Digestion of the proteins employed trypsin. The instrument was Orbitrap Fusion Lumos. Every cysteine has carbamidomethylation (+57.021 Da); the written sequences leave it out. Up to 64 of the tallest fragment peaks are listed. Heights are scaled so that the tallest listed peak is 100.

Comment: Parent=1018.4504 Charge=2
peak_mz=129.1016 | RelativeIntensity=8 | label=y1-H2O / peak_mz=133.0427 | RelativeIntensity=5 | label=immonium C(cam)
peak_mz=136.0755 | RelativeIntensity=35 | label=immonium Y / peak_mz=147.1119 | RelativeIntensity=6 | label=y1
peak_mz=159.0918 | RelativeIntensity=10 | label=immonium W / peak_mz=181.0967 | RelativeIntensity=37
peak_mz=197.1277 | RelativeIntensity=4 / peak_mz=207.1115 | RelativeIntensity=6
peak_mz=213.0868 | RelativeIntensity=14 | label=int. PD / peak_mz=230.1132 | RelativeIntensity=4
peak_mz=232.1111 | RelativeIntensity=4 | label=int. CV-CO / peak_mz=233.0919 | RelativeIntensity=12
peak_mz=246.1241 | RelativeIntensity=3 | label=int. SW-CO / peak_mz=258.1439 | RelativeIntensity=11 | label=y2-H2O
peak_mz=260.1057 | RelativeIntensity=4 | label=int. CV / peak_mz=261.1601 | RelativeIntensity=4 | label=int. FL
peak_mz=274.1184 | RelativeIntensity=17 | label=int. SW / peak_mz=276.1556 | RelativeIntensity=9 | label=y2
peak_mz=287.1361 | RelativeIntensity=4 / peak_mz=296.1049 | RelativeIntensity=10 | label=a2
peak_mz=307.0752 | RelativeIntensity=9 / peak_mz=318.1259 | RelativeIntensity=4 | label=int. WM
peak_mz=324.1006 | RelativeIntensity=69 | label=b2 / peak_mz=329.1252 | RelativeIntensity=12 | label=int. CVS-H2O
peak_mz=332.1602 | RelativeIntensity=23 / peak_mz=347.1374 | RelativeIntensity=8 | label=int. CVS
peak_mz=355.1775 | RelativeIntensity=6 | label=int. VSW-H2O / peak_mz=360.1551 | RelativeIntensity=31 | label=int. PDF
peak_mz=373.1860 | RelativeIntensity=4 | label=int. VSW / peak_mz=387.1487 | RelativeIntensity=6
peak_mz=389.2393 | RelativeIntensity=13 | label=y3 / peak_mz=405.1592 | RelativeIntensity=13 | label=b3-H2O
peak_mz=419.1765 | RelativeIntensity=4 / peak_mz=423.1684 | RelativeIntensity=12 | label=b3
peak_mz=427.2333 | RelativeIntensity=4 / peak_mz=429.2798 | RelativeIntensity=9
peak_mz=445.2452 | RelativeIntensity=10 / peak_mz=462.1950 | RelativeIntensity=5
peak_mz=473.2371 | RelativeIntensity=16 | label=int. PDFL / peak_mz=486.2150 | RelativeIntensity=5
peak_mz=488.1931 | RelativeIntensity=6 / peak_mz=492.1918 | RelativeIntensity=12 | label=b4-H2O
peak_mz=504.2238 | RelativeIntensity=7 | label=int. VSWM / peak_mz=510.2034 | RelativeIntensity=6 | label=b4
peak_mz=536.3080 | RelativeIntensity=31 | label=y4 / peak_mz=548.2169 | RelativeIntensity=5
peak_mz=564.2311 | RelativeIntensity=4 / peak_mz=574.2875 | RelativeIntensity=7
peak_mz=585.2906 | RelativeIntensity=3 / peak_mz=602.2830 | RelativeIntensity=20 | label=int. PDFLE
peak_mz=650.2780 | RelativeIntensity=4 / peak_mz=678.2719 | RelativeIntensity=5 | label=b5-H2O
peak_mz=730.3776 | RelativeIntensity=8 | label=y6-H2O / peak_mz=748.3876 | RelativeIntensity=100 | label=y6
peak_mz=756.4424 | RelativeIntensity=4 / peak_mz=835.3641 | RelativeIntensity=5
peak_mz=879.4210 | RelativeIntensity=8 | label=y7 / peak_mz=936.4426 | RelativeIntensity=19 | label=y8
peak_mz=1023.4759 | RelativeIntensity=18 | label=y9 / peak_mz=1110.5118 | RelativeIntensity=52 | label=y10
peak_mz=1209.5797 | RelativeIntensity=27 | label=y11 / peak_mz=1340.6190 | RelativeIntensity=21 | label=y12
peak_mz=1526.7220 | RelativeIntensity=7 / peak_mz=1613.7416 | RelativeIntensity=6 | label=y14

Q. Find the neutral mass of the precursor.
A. It is 2034.886 Da, since (m/z − 1.00728) × 2 gives that value.

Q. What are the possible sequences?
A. YCVSWMVSSGMPDFLEK
P(correct): 0.99

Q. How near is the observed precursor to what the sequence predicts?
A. The error is -1.3 ppm, given a calculated m/z of 1018.4517.

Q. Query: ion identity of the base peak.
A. Ion y6 is the peak at m/z 748.3876: the last 6 residues (PDFLEK), charge 1+.